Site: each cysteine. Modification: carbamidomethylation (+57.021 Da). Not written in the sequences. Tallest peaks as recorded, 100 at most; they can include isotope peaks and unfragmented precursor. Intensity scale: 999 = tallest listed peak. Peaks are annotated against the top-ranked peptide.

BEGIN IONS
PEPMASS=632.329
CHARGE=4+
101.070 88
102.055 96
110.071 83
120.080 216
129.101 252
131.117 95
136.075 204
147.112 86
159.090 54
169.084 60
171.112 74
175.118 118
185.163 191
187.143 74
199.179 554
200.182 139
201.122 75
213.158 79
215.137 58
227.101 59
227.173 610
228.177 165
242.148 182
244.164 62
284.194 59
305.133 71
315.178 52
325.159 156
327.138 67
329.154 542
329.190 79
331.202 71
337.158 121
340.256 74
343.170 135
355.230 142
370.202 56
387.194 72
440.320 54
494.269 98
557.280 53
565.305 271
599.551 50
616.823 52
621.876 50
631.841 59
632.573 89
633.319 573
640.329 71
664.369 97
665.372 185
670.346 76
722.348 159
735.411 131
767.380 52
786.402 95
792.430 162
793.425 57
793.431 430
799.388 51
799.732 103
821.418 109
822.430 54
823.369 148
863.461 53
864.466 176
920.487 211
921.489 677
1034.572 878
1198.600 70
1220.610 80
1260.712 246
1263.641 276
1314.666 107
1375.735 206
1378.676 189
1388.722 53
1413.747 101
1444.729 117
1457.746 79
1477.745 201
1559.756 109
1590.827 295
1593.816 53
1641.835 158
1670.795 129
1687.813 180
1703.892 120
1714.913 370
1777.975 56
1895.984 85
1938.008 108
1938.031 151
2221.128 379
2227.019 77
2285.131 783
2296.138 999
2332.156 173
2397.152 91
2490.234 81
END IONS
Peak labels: y1+ +R = 175.118; y10+ = 1220.610; y12+ +GT = 1378.676; y13+ +V = 1477.745; y14+ +I = 1590.827; y17+ +PHI = 1938.031; y20+ +M(ox)EA = 2285.131; b2+ +LQ = 242.148; b7+ = 823.369; y13-CH4SO+ = 1413.747; y20-CH4SO+ = 2221.128; precursor++ = 1263.641; immonium Q = 101.070; immonium E = 102.055; immonium H = 110.071; immonium F = 120.080
Best candidate: LQM(ox)EAPHIIVGTPGRVFDM(ox)LNR
Chance of being right: 0.90
Modified residues: oxidation on M3 and oxidation on M19 | Backbone bonds with an ion: 8 of 21

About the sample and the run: The study's record names Homo sapiens and Mus musculus. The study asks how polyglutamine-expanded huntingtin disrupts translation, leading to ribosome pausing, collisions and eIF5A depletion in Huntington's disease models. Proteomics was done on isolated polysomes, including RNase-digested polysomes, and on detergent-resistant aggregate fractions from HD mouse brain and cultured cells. Conditions of this sample: method: HCD, Orbitrap MS/MS peak list (MaxQuant). Protease: trypsin. Processing: isotope clusters collapsed and converted to charge 1; other peaks left as measured.